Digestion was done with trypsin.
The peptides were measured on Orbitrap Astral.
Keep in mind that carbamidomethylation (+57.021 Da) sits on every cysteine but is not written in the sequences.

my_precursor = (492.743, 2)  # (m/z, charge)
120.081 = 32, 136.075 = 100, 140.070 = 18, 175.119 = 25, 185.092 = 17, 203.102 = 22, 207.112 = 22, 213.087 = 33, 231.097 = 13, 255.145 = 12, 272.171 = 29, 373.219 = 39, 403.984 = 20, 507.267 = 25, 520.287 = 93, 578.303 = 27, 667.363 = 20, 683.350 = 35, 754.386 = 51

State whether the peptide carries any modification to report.
No modifications to list.

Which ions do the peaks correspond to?
175.12 is y1 +R | 272.17 is y2 +P | 373.22 is y3 +T | 520.29 is y4 +F | 683.35 is y5 +Y | 754.39 is y6 +A | 231.10 is b2 +ET | 255.15 is y2-NH3 | 213.09 is b2-H2O | 203.10 is a2 | 120.08 is imm F | 136.08 is imm Y

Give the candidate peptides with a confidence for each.
ETAYFTPR
Confidence: 99%

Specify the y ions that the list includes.
y1, y2, y3, y4, y5 and y6.

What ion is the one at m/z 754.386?
Ion y6 is the peak at m/z 754.386: the last 6 residues (AYFTPR), charge 1+.

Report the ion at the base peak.
The peak at m/z 136.075 is imm Y: the immonium ion of tyrosine.

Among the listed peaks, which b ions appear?
b2.